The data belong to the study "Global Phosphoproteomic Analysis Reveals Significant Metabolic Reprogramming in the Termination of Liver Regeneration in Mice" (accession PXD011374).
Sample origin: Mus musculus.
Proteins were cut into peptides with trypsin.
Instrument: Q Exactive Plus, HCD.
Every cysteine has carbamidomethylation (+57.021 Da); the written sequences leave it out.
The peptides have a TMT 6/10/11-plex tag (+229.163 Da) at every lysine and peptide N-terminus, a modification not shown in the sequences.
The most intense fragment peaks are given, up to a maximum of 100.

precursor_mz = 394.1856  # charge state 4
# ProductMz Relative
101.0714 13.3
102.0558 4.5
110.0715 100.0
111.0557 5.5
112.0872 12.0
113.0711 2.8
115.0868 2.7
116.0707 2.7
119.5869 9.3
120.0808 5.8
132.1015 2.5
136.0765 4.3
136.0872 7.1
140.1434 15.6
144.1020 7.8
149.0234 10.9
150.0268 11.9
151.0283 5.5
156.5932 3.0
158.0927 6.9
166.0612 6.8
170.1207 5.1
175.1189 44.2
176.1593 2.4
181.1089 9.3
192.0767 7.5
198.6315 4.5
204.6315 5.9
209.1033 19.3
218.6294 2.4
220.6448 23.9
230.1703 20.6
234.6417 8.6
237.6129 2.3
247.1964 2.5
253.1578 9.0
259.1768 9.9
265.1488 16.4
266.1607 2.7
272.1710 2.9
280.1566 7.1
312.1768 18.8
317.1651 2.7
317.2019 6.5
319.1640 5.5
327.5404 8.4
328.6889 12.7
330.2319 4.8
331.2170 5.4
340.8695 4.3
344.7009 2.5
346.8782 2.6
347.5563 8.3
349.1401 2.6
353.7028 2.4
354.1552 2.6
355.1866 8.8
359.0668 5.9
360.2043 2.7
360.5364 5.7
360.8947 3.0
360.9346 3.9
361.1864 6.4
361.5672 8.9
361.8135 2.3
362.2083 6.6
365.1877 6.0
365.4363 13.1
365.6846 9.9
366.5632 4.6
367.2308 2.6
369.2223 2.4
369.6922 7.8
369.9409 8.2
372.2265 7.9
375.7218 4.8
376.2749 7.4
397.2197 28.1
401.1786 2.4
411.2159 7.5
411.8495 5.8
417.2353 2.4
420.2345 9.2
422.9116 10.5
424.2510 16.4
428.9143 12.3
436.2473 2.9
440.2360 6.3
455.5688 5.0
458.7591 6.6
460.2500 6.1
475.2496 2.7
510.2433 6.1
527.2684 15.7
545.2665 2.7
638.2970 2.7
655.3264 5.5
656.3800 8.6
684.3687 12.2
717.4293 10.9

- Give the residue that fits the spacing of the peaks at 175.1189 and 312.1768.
  The gap is 137.0579, which matches histidine (H), residue mass 137.0589.

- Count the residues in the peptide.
  Residue count: 10.

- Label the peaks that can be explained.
  175.1189  y1 +R
312.1768  y2 +H
156.5932  y2++
440.2360  y3 +Q
527.2684  y4 +S
655.3264  y5 +Q
331.2170  b1 +T
234.6417  b2++ +H
158.0927  y1-NH3
510.2433  y4-NH3
638.2970  y5-NH3
319.1640  y5-H2O++
684.3687  b4-H3PO4
411.2159  b5-H3PO4++
475.2496  b6-H3PO4++
369.6922  parent-H3PO4++++
101.0714  Q immonium
110.0715  H immonium
112.0872  R-NH3 immonium
120.0808  F immonium
230.1703  whole tag
369.9409  parent-H3PO4++++ iso1

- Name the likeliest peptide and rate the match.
  THS(ph)FHQSQHR
Estimated confidence: firm

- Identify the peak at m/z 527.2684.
  At m/z 527.2684: y4, corresponding to the last 4 residues (SQHR), charge 1+.

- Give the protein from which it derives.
  Periphilin-1 (Pphln1, Q8K2H1), residues 175 to 184.

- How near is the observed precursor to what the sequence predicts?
  Expected m/z 394.1860; deviation -1.1 ppm.

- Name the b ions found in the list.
  b1 and b2.